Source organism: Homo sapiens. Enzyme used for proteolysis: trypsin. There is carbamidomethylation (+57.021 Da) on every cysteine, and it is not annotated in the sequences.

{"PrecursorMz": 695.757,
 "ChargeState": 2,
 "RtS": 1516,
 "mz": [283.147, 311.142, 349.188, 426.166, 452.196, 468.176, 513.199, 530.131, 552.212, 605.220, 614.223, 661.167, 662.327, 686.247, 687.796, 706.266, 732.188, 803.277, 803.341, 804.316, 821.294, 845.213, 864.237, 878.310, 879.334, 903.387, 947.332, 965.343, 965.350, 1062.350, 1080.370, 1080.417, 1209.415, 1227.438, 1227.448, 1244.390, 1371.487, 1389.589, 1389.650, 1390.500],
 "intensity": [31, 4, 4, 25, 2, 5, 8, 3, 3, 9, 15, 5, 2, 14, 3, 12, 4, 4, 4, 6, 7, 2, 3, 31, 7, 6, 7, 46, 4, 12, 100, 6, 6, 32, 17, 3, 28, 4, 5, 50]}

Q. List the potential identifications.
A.
#1 YFDSGDY(ph)NMAK [near certain, 99%]

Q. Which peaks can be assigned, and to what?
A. y3 349.188, y5 706.266, y6 821.294, y7 878.310, y8 965.343, y9 1080.370, y10 1227.438, y10^2 614.223, b2 311.142, b3 426.166, b4 513.199, b10 1244.390, y6-H2O 803.277, y8-H2O 947.332, y9-H2O 1062.350, y10-H2O^2 605.220, b5-H2O 552.212, a2 283.147, parent 1390.500, int. GDY(ph)N 530.131

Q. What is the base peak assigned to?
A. You are looking at y9 at m/z 1080.370, which corresponds to the last 9 residues (DSGDYNMAK), charge 1+.